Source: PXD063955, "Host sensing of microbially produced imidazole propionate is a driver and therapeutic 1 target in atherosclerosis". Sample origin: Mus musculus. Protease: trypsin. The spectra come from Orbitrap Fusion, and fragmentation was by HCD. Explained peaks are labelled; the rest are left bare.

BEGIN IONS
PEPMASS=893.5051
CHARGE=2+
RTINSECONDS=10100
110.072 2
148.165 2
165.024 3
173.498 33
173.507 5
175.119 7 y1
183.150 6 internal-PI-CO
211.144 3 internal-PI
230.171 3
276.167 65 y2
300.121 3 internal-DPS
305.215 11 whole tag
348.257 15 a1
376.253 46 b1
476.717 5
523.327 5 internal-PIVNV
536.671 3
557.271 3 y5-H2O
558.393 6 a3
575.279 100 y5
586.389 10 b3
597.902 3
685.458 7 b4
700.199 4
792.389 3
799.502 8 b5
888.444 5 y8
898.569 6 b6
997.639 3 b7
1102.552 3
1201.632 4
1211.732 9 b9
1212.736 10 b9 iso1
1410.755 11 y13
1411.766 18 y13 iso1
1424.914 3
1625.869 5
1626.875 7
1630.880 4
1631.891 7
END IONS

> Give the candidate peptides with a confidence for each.
[+304.2071]-APIVNVVVDPSDTR - firm, 99%

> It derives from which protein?
Non-SMC condensin I complex, subunit G (Ncapg, E9PWG6), residues 471 to 484.

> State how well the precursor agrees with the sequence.
m/z (calc) = 893.5051; error = 0.0 ppm.

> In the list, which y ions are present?
y1, y2, y5, y8 and y13.

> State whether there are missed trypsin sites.
No.